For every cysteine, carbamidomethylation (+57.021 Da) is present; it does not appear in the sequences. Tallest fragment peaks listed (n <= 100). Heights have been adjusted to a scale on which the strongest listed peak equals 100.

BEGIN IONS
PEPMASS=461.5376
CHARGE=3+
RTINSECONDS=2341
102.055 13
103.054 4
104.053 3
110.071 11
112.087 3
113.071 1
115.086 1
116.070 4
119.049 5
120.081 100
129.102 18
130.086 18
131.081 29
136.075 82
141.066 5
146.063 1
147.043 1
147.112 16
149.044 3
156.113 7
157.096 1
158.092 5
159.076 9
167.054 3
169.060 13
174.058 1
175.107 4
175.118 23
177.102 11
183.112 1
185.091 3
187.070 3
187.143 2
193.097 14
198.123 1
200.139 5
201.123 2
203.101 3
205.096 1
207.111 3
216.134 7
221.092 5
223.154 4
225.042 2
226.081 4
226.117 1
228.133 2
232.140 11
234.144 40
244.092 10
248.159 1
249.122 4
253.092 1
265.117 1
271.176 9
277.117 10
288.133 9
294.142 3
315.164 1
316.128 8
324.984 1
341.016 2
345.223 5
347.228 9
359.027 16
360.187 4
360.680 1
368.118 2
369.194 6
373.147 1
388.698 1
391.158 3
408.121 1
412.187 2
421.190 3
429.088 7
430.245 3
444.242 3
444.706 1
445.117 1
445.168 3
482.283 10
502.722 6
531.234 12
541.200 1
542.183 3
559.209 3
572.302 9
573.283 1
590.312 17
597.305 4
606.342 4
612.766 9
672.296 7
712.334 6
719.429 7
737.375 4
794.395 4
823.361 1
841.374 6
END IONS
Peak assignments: 175.118 (y1 +R), 232.140 (y2 +G), 345.223 (y3 +I), 482.283 (y4 +H), 597.305 (y5 +D), 712.334 (y6 +D), 841.374 (y7 +E), 421.190 (y7++), 502.722 (y8++ +Y), 531.234 (y9++ +G), 612.766 (y10++ +Y), 159.076 (b2 +SA), 158.092 (y1-NH3), 823.361 (y7-H2O), 412.187 (y7-H2O++), 141.066 (b2-H2O), 131.081 (a2), 294.142 (a3), 368.118 (internal DDH), 102.055 (imm. E), 110.071 (imm. H), 112.087 (imm. R-NH3), 136.075 (imm. Y)
Sequence: SAYGYEDDHIGR
Estimated confidence: 99%
Other possibilities: none in contention
Mods: none; Elemental formula: C59H83N17O22; Theoretical neutral mass: 1381.5899 Da; Error: +0.8 ppm; Matched intensity: 34%; Bonds covered: 10 of 11; Species: Brugia malayi; Precursor neutral mass: 1381.591 Da; Stretches of unproven order: S1-A2

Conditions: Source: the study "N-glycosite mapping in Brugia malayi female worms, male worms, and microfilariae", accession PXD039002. Origin (species): Brugia malayi. Conditions of this sample: material: whole worms; time: adult female; treatment: PNGase F deglycosylation in 18O water; extract: total tryptic peptides (no enrichment). The proteins had been digested by trypsin. Run on Q Exactive, fragmented with HCD.